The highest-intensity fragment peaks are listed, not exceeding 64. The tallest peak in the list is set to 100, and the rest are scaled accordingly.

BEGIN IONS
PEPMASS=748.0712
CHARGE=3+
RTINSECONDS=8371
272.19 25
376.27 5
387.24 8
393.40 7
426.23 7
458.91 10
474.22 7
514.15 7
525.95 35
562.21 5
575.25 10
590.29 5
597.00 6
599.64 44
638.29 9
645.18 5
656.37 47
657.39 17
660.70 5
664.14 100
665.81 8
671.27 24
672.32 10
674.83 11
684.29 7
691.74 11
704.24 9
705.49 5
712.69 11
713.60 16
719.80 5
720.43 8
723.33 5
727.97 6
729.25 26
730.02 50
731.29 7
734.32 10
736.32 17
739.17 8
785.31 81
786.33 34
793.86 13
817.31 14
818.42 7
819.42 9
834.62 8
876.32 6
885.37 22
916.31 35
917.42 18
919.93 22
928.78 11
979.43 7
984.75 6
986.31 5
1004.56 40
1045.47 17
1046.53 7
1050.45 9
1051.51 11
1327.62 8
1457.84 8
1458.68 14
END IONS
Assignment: [+229.1629]-LLSLPPEAFEMPLTSDPR
ID confidence: 99%
Modifications: a TMT 6/10/11-plex tag on the N-terminus; Formula: C99[13C]4H165N22[15N]O30S; Calculated mass: 2241.1918 Da; Precursor mass error: -0.0 ppm; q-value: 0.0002; Protein: Hormone-sensitive lipase (Lipe, P54310); Order not shown by the fragments: L1-L4, P5-E7, P12-L13, P17-R18
Peak identities: 664.14 [b10++] | 785.31 [y7] | 656.37 [b4] | 599.64 [b9++] | 525.95 [b8++] | 916.31 [y8] | 786.33 [y7 isotope] | 729.25 [b11++] | 272.19 [y2] | 671.27 [y6-NH3] | 919.93 [b15-H2O++ or b15-NH3++] | 917.42 [y8 isotope] | 657.39 [b4 isotope] | 1045.47 [y9] | 793.86 [y14++] | 928.78 [b15++] | 672.32 [y6-NH3 isotope] | 575.25 [y5] | 458.91 [y8++] | 1050.45 [b8] | 638.29 [b4-H2O] | 387.24 [y3] | 720.43 [b11-H2O++] | 834.62 [b13++] | 1457.84 [b11] | 474.22 [y4] | 514.15 [y9-H2O++] | 979.43 [b7] | 1046.53 [y9 isotope] | 597.00 [y10++] | 590.29 [b9-H2O++]

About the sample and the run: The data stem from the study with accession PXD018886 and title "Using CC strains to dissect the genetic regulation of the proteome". Source species: Mus musculus. Liver proteomes from male and female mice of 58 Collaborative Cross inbred strains were profiled to study genetic and sex regulation of protein abundance and map protein QTLs. Samples were multiplexed in twelve TMT11plex sets with a pooled reference channel, each fractionated before LC-MS/MS. Experimental condition: material: liver; strain: Collaborative Cross inbred strains (mixed); mixed: 10 Collaborative Cross mice of both sexes plus pooled reference channel. Protease used: trypsin. How were the spectra acquired? On Orbitrap Fusion Lumos, using CID. Expect fragment mass errors of up to 0.5 m/z.